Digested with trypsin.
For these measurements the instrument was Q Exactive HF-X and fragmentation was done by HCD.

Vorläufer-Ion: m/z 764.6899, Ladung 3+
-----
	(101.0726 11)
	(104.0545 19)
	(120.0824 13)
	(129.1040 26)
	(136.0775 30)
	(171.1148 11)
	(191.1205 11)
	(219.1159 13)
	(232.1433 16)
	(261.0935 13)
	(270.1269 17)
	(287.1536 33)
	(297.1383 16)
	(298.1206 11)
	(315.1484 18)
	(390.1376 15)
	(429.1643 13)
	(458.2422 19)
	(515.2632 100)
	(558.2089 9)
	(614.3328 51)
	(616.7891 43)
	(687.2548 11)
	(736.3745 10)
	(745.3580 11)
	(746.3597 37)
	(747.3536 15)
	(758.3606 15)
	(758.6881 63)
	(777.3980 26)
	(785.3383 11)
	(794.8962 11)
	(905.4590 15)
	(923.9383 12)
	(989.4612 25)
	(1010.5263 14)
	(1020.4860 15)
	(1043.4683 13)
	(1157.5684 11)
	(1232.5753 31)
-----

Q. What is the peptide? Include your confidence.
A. QWMEEVKEPN[Deamidated]DQYVGPEGR, good, 95%

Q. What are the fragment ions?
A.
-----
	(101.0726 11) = a1
	(104.0545 19) = M immonium
	(120.0824 13) = none
	(129.1040 26) = none
	(136.0775 30) = Y immonium
	(171.1148 11) = none
	(191.1205 11) = none
	(219.1159 13) = none
	(232.1433 16) = y2
	(261.0935 13) = int(ME)
	(270.1269 17) = none
	(287.1536 33) = a2
	(297.1383 16) = b2-H2O
	(298.1206 11) = b2-NH3
	(315.1484 18) = b2
	(390.1376 15) = int(MEE)
	(429.1643 13) = b3-NH3
	(458.2422 19) = y4
	(515.2632 100) = y5
	(558.2089 9) = b4-NH3
	(614.3328 51) = y6
	(616.7891 43) = y11²⁺
	(687.2548 11) = b5-NH3
	(736.3745 10) = none
	(745.3580 11) = y13²⁺
	(746.3597 37) = none
	(747.3536 15) = none
	(758.3606 15) = none
	(758.6881 63) = p-H2O³⁺
	(777.3980 26) = y7
	(785.3383 11) = b6-H2O
	(794.8962 11) = y14²⁺
	(905.4590 15) = y8
	(923.9383 12) = y16²⁺
	(989.4612 25) = y17²⁺
	(1010.5263 14) = none
	(1020.4860 15) = y9
	(1043.4683 13) = b8-NH3
	(1157.5684 11) = none
	(1232.5753 31) = y11
-----

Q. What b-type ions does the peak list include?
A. b2.

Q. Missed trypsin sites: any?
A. Count: 1. Location: after K7.

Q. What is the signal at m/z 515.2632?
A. m/z 515.2632 corresponds to y5, i.e. the last 5 residues (GPEGR), charge 1+.

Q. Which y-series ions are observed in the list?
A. y2, y4, y5, y6, y7, y8, y9, y11, y13, y14, y16 and y17.